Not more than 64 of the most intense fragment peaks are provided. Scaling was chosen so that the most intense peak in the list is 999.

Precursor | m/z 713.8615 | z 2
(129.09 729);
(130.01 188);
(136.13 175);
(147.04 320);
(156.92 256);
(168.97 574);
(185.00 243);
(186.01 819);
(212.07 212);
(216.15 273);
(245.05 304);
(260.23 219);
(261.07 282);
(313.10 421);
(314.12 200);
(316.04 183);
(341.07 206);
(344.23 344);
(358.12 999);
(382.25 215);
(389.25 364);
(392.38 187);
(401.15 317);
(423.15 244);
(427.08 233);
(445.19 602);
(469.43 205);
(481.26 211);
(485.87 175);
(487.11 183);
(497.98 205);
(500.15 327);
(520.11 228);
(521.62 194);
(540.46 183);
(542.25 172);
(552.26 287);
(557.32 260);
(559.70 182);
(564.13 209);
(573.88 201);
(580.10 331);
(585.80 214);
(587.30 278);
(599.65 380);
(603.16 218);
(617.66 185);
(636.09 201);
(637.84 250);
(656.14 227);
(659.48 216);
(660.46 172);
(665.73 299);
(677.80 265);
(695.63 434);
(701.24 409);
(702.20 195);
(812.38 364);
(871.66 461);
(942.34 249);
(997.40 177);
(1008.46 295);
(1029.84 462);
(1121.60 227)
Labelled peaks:
147.04: y1
260.23: y2
423.15: y3
552.26: y4
1008.46: y8
1121.60: y9
129.09: y1-H2O
401.15: b4-H2O
136.13: immonium Y
Peptide: ASM[+15.9949]LDEVIEYLK (prob. 90%)
Mods: oxidation on M3
Chemical formula: C63H103N13O22S
Mass error: +1.6 ppm
Intensity explained: 15%
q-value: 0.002
Measured neutral mass: 1425.708 Da

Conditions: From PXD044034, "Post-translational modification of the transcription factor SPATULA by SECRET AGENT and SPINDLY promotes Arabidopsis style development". Organism of origin: Arabidopsis thaliana. Sample conditions: material: inflorescence. Digestion of the proteins employed trypsin. MS/MS on Orbitrap Fusion, fragmentation by HCD. Fragment m/z values are accurate only to about 0.5.